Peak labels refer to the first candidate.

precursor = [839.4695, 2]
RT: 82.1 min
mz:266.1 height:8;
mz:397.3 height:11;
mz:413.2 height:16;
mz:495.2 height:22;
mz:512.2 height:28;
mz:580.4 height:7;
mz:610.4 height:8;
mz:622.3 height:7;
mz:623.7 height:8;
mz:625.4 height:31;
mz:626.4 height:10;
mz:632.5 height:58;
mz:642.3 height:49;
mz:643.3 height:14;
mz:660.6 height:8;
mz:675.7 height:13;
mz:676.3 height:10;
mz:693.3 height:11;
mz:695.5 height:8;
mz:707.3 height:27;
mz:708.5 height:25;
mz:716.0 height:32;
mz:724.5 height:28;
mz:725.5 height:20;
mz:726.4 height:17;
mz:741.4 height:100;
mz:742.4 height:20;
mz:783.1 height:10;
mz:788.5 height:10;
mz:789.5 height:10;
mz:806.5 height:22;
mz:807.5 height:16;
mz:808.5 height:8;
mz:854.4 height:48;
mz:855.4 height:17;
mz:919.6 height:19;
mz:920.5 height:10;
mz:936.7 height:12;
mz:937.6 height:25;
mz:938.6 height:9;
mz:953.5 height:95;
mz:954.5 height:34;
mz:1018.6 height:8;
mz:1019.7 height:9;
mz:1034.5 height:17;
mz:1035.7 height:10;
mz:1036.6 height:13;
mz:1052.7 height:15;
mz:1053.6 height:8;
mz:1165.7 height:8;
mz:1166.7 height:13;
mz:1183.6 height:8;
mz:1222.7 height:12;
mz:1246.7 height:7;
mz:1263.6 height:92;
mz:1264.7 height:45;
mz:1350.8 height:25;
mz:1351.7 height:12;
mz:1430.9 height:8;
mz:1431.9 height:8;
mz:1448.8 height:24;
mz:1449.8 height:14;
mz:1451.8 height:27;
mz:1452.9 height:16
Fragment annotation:
* 495.2 = y4
* 642.3 = y5
* 741.4 = y6
* 854.4 = y7
* 953.5 = y8
* 1052.7 = y9
* 1263.6 = y11
* 632.5 = y11++
* 1350.8 = y12
* 1451.8 = y13
* 783.1 = y14++
* 512.2 = b5
* 937.6 = b9
* 1036.6 = b10
* 1183.6 = b11
* 1448.8 = b13
* 1246.7 = y11-NH3
* 397.3 = b4-H2O
* 707.3 = b7-H2O
* 806.5 = b8-H2O
* 919.6 = b9-H2O
* 1018.6 = b10-H2O
* 1019.7 = b10-NH3
* 1165.7 = b11-H2O
* 1430.9 = b13-H2O
* 1166.7 = y10 or b11-NH3
* 643.3 = y5 iso1
* 742.4 = y6 iso1
* 855.4 = y7 iso1
* 938.6 = b9 iso1
* 954.5 = y8 iso1
* 1053.6 = y9 iso1
* 1264.7 = y11 iso1
* 1351.7 = y12 iso1
* 1449.8 = b13 iso1
* 1452.9 = y13 iso1
Candidate sequences:
1) ILTSPNVVIVFHQPN (99%)
Chemical formula: C78H124N20O21; Theoretical neutral mass: 1676.9250 Da; Precursor error: -0.3 ppm; Intensity explained: 72%; Measured neutral mass: 1676.924 Da; Cleavage: one end was not made by the enzyme; Stretches of unproven order: H12-Q13, P14-N15

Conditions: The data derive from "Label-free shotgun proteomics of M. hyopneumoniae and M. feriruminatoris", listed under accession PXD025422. The study covers Mesomycoplasma hyopneumoniae 232 and Mycoplasma feriruminatoris. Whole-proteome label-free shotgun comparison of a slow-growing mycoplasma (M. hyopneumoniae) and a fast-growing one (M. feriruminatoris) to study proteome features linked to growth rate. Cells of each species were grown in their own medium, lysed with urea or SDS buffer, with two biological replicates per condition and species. Conditions of this sample: strain: 232; material: cells; medium: Hayflick medium without glucose with 0.5% sodium pyruvate; time: 48 h growth. Digestion: trypsin. Instrument used: LTQ Orbitrap Velos. Fragmentation used: CID. Low-resolution MS/MS; allow 0.5 m/z on fragment masses.